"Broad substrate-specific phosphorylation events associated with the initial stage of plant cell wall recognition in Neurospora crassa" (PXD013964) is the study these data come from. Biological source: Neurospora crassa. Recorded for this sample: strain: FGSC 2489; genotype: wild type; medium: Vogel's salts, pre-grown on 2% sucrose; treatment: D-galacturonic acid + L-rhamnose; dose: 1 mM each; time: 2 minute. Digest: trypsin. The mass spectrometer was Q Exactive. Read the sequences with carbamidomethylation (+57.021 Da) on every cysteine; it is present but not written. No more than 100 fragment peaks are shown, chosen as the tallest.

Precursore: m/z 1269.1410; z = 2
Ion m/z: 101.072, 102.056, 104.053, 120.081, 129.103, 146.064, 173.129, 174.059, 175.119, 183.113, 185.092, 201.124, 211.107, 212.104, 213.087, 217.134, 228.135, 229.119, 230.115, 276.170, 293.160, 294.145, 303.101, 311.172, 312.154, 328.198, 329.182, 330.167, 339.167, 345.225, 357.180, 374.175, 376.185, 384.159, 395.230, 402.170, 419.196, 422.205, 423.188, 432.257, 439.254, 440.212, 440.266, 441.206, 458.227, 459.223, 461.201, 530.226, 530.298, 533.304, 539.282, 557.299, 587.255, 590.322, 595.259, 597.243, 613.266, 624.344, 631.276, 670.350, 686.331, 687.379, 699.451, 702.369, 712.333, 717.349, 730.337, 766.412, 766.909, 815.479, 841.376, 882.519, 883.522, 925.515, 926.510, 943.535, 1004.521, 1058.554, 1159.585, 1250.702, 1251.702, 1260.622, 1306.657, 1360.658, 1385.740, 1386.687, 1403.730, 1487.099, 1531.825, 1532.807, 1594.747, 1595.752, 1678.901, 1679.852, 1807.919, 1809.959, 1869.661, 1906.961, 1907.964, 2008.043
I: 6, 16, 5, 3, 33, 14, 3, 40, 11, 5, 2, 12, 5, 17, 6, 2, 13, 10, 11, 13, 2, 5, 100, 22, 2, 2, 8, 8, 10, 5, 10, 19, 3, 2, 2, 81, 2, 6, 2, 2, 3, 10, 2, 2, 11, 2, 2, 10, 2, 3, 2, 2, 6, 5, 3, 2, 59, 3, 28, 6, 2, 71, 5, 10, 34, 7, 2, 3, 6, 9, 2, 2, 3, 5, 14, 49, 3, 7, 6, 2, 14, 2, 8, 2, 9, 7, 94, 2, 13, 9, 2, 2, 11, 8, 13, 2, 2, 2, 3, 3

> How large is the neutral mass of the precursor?
2536.267 Da, which is the difference m/z − 1.00728 multiplied by 2.

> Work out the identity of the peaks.
303.10 b2 | 1403.73 y13 | 402.17 b3 | 687.38 y7 | 613.27 b5-H2O | 943.54 y9 | 174.06 b1 | 712.33 b6-H2O | 631.28 b5 | 311.17 internal VQT-H2O | 374.18 a3 | 212.10 internal QT-H2O | 102.06 immonium E | 926.51 y9-NH3 | 146.06 a1 | 228.14 internal VQ | 1807.92 y16 | 1531.83 y14 | 276.17 internal FK | 201.12 internal TV | 458.23 internal EVQT | 1678.90 y15 | 175.12 y1 | 230.12 internal QT | 229.12 internal EV | 530.23 b4 | 357.18 internal EVQ | 339.17 internal EVQ-H2O | 702.37 y13²⁺ | 1385.74 y13-H2O | 815.48 y8 | 330.17 internal TVE | 329.18 internal VQT | 1306.66 y12 | 1386.69 y13-NH3 | 1058.55 y10 | 101.07 immonium Q | 1159.59 y11 | 670.35 y7-NH3 | 590.32 y6 | 183.11 internal TV-H2O | 925.52 y9-H2O | 211.11 internal EV-H2O | 345.23 y3 | 104.05 immonium M | 1004.52 y18²⁺ | 766.41 y14²⁺ | 120.08 immonium F | 173.13 internal TV-CO | 2008.04 y18 | 376.19 internal VEF | 533.30 y5 | 1595.75 b13 iso1 | 328.20 y3-NH3 | 312.15 internal TVE-H2O | 730.34 b6 | 1260.62 precursor-NH3²⁺ | 432.26 y4 | 841.38 b7-H2O | 1594.75 b13 | 384.16 b3-H2O | 461.20 internal PFTD | 1360.66 b11-H2O

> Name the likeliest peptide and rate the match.
(ac)-MEVQTVEFKPFTDQKPGTSGLR, 99%